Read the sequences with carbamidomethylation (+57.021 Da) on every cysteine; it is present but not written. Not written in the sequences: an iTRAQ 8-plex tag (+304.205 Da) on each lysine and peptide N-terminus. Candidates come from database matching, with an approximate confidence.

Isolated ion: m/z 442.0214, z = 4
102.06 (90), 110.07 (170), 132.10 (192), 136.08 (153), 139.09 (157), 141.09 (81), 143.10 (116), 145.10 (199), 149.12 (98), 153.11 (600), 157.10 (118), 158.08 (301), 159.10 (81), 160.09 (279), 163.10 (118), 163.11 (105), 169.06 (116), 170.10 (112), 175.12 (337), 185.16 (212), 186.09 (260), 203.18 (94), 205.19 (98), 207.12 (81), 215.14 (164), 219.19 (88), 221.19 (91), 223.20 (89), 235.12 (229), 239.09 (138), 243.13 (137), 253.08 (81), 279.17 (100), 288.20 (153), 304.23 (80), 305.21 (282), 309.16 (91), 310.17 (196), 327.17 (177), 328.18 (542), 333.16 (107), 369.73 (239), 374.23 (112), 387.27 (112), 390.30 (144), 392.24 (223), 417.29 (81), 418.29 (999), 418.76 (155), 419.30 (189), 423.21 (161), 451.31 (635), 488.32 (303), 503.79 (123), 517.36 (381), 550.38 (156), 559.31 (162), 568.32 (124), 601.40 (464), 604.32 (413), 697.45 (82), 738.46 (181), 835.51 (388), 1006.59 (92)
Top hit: LVIEGNPHLTVLR
Probability correct: 0.99
Not ruled out: none
Modifications: only the fixed ones | Elemental formula: C73[13C]7H137N22[15N]O21 | Mass error: +0.0 ppm | Bond coverage: 10 of 12 | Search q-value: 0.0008 | Neutral mass: 1764.056 Da | Order taken from the database: L1-V2, G5-N6
Fragment annotation:
102.06 90 Imm-E
110.07 170 Imm-H
132.10 192 unknown
136.08 153 unknown
139.09 157 unknown
141.09 81 unknown
143.10 116 unknown
145.10 199 unknown
149.12 98 unknown
153.11 600 unknown
157.10 118 unknown
158.08 301 unknown
159.10 81 unknown
160.09 279 unknown
163.10 118 unknown
163.11 105 unknown
169.06 116 unknown
170.10 112 unknown
175.12 337 y1
185.16 212 unknown
186.09 260 unknown
203.18 94 unknown
205.19 98 unknown
207.12 81 unknown
215.14 164 unknown
219.19 88 unknown
221.19 91 unknown
223.20 89 unknown
235.12 229 unknown
239.09 138 unknown
243.13 137 unknown
253.08 81 unknown
279.17 100 unknown
288.20 153 y2
304.23 80 unknown
305.21 282 unknown
309.16 91 unknown
310.17 196 unknown
327.17 177 unknown
328.18 542 unknown
333.16 107 unknown
369.73 239 y6++
374.23 112 unknown
387.27 112 y3
390.30 144 a1
392.24 223 unknown
417.29 81 unknown
418.29 999 unknown
418.76 155 unknown
419.30 189 unknown
423.21 161 unknown
451.31 635 unknown
488.32 303 y4
503.79 123 y9++
517.36 381 b2
550.38 156 unknown
559.31 162 y10-H2O++
568.32 124 y10++
601.40 464 y5
604.32 413 unknown
697.45 82 unknown
738.46 181 y6
835.51 388 y7
1006.59 92 y9

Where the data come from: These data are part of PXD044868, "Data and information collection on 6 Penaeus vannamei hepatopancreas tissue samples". The analysed material came from Penaeus vannamei. Sample details: material: hepatopancreas; treatment: white spot syndrome virus infection; time: 12 h post infection. Peptides were produced with trypsin as the protease. The instrument in this experiment was Q Exactive HF.